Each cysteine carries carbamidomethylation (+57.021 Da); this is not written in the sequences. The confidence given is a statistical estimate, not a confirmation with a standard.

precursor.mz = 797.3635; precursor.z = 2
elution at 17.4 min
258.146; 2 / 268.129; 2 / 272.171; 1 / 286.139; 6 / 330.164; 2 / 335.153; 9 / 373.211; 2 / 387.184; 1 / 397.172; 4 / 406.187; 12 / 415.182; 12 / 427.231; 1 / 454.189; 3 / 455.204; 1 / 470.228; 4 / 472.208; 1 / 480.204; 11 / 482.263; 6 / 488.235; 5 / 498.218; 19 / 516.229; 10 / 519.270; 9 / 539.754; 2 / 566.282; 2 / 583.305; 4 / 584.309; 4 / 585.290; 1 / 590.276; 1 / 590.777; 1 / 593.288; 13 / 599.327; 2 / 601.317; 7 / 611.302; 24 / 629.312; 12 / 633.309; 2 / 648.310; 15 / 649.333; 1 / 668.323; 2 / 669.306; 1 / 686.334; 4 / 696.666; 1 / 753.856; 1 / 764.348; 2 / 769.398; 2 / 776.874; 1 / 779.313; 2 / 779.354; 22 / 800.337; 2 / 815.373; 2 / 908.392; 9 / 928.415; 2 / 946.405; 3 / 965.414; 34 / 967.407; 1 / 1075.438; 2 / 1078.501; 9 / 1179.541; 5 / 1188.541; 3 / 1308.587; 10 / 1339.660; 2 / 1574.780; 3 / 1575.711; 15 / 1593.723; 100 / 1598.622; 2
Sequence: EGVETIGEMELACR
Estimated probability: 99%
Elemental formula: C64H108N18O25S2
Mass error: -3.1 ppm
Cleavages seen: 10 of 13
Organism: Akkermansia muciniphila
Neutral mass: 1592.712 Da
Stretches of unproven order: E1-V3, C13-R14
Fragment ions:
335.15  y2
406.19  y3
519.27  y4
648.31  y5
779.35  y6
908.39  y7
965.41  y8
1078.50  y9
539.75  y9(2+)
1179.54  y10
590.28  y10(2+)
1308.59  y11
286.14  b3
415.18  b4
516.23  b5
629.31  b6
686.33  b7
815.37  b8
946.41  b9
1188.54  b11
268.13  b3-18
397.17  b4-18
498.22  b5-18
611.30  b6-18
668.32  b7-18
928.42  b9-18
258.15  a3
387.18  a4
488.24  a5
601.32  a6
1593.72  prec
330.16  int. VET
590.78  y10(2+) iso1

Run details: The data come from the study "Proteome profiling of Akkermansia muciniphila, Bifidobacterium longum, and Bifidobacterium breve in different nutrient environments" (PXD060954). Organism: Akkermansia muciniphila ATCC BAA-835. Experimental condition: strain: ATCC BAA-835; treatment: monoculture; medium: BHI base medium; material: cell pellet; time: 24 h. Proteolysis: trypsin. Mass spectrometer: timsTOF Pro.